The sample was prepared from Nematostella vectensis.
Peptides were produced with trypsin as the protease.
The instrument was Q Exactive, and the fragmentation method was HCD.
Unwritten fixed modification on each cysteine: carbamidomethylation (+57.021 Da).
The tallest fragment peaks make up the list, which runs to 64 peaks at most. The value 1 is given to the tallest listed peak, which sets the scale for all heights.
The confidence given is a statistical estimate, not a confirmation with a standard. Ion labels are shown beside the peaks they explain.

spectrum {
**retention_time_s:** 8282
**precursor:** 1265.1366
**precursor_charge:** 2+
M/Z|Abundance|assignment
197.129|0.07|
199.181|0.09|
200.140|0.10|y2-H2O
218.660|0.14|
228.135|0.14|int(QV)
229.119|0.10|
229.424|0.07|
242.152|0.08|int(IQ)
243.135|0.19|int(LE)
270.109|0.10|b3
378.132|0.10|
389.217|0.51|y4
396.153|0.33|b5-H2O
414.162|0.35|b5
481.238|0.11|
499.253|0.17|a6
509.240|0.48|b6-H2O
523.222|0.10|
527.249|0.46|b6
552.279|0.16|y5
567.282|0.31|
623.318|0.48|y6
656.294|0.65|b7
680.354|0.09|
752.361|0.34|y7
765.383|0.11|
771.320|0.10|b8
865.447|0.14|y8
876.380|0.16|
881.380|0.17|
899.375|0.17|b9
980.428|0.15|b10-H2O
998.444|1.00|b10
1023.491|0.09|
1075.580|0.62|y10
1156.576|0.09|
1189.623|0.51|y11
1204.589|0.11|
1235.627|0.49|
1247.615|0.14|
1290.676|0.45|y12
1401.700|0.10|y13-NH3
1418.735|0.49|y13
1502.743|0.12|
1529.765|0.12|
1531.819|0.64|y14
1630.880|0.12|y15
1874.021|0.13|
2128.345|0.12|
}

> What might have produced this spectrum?
[Gln->pyro-Glu]-QTGGSLEDQVIQTNPILEAYGNAK
P(correct): 99%

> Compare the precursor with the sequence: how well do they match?
Since the calculated m/z is 1265.1270, the error works out to +7.6 ppm.

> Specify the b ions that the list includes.
b3, b5, b6, b7, b8, b9 and b10.